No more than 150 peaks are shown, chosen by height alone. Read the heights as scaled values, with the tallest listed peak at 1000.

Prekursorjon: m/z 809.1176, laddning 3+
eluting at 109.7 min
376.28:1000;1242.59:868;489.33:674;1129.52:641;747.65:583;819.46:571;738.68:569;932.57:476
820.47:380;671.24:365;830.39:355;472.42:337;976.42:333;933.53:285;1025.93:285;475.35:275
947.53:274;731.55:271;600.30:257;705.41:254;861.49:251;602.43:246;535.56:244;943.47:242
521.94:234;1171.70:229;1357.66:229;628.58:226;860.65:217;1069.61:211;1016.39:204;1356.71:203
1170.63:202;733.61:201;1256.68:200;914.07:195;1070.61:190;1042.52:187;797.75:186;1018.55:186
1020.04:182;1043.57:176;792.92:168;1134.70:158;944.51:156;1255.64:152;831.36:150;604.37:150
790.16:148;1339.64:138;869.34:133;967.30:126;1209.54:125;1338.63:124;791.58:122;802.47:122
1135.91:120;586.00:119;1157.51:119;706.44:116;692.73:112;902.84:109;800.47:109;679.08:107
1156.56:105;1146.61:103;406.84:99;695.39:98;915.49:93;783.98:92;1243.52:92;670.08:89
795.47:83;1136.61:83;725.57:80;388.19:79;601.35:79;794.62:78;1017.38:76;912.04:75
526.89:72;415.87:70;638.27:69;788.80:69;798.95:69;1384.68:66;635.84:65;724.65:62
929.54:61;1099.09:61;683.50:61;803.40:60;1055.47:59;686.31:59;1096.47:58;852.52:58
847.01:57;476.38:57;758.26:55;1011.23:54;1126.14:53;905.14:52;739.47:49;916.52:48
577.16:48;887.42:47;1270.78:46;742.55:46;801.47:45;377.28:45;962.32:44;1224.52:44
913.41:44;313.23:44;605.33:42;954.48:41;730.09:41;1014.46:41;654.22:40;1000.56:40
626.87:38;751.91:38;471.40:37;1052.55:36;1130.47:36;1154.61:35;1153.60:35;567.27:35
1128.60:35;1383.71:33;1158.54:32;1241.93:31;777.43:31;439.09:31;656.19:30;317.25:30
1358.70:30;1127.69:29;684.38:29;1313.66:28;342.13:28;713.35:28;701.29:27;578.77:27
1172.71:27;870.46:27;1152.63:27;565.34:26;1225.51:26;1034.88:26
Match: (tmt)-SAPDTELVNVTHLNTEVK(tmt)
Match probability: 99%
Mods: a TMT 6/10/11-plex tag on the N-terminus and a TMT 6/10/11-plex tag on K18 | Share of listed intensity explained: 39% | Cleavages seen: 16 of 17 | Source protein: Cyclin-dependent kinase 12 (CDK12, Q9NYV4) | Residues: 456-473 | Organism: Homo sapiens | Neutral mass: 2424.331 Da | Order not fixed by the main ion series: P3-D4
Fragment ions:
317.25 → b1
376.28 → y1
377.28 → y1 M+1
388.19 → b2
472.42 → b7++
475.35 → y2
476.38 → y2 M+1
586.00 → y8++
600.30 → b4
601.35 → b4 M+1
604.37 → y3
605.33 → y3 M+1
628.58 → b10++
679.08 → b11++
692.73 → y10++
701.29 → b5
705.41 → y4
706.44 → y4 M+1
747.65 → b12++
819.46 → y5
820.47 → y5 M+1
830.39 → b6
831.36 → b6 M+1
915.49 → y6-NH3 or a7
932.57 → y6
933.53 → y6 M+1
943.47 → b7
944.51 → b7 M+1
976.42 → b16++
1020.04 → y16++
1042.52 → b8
1052.55 → y7-NH3
1069.61 → y7
1152.63 → y8-H2O
1153.60 → y8-NH3
1156.56 → b9
1170.63 → y8
1255.64 → b10
1356.71 → b11
1383.71 → y10

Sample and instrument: Organism of origin: Homo sapiens. Recorded for this sample: run type: fraction series; strain: Jurkat; material: cells; health: T-cell acute lymphoblastic leukemia cell line; time: 4 hours; tmt channels: vehicle (DMSO) x3, ALV1 1 µM, ALV2 1 µM; fraction: 2. The digesting enzyme was trypsin. Spectra from Orbitrap Fusion Lumos, fragmentation method CID. Fragment masses are of low resolution, good to about 0.5 m/z.